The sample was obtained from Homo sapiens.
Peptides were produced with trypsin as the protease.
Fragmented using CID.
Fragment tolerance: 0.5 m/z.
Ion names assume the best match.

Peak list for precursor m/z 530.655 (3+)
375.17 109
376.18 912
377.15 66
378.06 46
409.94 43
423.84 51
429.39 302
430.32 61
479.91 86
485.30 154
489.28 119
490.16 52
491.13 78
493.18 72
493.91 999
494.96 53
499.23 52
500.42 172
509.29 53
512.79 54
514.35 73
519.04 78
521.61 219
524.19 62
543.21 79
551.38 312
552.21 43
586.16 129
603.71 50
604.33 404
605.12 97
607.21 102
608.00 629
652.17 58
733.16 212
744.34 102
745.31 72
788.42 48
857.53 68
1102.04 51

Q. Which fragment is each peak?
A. 376.18 y1; 377.15 y1 isotope; 423.84 y5++; 429.39 b6++; 489.28 y2; 490.16 y2 isotope; 493.91 b7++; 551.38 b8++; 604.33 y3; 608.00 b9++; 733.16 y4; 744.34 b5; 857.53 b6

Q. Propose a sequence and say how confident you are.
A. [TMT6plex]-LSVTNLEDLK[TMT6plex]
ID confidence: 99%
Close rivals: none found

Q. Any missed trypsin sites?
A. No missed sites.

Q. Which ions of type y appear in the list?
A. y1, y2, y3, y4 and y5.

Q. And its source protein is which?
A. Diacylglycerol lipase-beta (DAGLB, Q8NCG7), residues 500 to 509.

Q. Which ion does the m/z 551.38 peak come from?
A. m/z 551.38 is assigned as b8++, that is, the first 8 residues (LSVTNLED), charge 2+.